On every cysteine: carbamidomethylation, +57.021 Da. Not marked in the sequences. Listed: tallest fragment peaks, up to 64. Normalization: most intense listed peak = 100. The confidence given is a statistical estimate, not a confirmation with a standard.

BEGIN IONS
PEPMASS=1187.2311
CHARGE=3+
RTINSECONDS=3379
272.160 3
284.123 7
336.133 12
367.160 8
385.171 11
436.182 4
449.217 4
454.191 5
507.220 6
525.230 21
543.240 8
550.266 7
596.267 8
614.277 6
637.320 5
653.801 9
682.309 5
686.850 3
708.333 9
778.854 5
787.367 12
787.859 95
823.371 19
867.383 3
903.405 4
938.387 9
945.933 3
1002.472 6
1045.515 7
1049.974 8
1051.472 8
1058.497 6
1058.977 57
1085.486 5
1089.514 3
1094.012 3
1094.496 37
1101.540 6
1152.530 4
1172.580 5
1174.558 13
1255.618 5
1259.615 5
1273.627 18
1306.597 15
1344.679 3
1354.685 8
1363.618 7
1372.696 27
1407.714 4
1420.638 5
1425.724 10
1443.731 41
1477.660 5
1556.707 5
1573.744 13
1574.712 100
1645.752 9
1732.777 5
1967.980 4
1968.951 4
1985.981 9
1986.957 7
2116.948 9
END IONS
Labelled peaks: none
Possible peptides: unassigned
Neutral mass: 3558.671 Da

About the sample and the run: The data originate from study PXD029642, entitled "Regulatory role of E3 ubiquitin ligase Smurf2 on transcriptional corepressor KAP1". Species sampled: Homo sapiens. The sample: strain: HEK293T; material: cells; genotype: FLAG-KAP1 overexpression. Proteins were proteolysed with trypsin. Fragmentation was carried out by HCD, with Q Exactive as the instrument.